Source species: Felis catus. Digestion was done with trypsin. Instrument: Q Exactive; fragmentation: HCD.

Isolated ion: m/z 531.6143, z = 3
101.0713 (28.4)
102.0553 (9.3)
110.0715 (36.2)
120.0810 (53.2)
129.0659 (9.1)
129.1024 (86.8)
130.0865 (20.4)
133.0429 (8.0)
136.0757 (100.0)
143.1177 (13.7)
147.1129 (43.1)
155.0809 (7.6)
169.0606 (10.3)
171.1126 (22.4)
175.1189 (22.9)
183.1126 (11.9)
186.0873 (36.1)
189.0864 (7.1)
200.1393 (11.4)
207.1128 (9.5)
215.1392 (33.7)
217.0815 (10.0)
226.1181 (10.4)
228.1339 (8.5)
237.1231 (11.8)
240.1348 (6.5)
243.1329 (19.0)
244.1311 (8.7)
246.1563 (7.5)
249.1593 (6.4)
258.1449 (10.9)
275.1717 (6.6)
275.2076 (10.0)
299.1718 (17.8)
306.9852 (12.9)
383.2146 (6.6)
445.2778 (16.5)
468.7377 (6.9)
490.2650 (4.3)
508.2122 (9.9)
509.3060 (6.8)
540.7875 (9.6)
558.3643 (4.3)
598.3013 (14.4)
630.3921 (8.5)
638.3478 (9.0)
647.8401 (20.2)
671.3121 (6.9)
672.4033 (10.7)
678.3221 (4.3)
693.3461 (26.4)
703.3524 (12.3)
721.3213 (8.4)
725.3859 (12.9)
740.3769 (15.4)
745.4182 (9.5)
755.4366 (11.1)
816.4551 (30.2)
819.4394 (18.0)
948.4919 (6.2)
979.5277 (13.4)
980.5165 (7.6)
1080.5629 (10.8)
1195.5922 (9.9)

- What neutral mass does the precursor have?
  That works out to 1591.821 Da: (m/z − 1.00728) × 3.

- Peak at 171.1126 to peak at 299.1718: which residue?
  Gap of 128.0592 observed, consistent with residue mass 128.0586 for glutamine (Q).

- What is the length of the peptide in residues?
  The peptide has 14 residues.

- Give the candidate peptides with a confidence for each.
  LGQVN[+0.9840]TYADNLQKK [99%]

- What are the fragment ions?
  101.0713 is Imm-Q | 129.1024 is y1-H2O | 130.0865 is y1-NH3 | 136.0757 is Imm-Y | 143.1177 is a2 | 147.1129 is y1 | 171.1126 is b2 | 275.2076 is y2 | 299.1718 is b3 | 490.2650 is y8²⁺ | 540.7875 is y9²⁺ | 598.3013 is y10²⁺ | 630.3921 is y5 | 647.8401 is y11²⁺ | 703.3524 is y12-NH3²⁺ | 740.3769 is y13²⁺ | 745.4182 is y6 | 816.4551 is y7 | 979.5277 is y8 | 1080.5629 is y9 | 1195.5922 is y10

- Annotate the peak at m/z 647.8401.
  Assignment for m/z 647.8401: y11²⁺, i.e. the last 11 residues (VNTYADNLQKK), charge 2+.